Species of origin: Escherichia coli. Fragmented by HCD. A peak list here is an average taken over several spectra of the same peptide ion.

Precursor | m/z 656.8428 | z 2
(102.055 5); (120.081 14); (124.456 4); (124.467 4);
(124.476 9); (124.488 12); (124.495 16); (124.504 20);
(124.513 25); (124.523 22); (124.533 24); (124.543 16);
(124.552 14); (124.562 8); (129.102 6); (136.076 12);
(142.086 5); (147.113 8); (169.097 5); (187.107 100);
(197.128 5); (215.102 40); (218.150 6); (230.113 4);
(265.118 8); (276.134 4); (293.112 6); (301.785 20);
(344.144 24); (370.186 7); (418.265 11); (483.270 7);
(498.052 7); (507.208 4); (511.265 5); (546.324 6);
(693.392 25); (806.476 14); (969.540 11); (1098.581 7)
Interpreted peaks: 102.06 -> imm E, 120.08 -> imm F, 129.10 -> y1-H2O, 136.08 -> imm Y, 147.11 -> y1, 187.11 -> a2, 215.10 -> b2, 218.15 -> y2, 265.12 -> internal EY-CO, 276.13 -> internal FQ, 293.11 -> internal EY, 344.14 -> b3, 418.27 -> y4, 507.21 -> b4, 546.32 -> y5, 693.39 -> y6, 806.48 -> y7, 969.54 -> y8, 1098.58 -> y9
Rank 1: DVEYIFQSLAK, confident, 99%
Mods: none
Elemental formula: C61H93N13O19
Monoisotopic mass: 1311.6711 Da
Share of listed intensity explained: 57%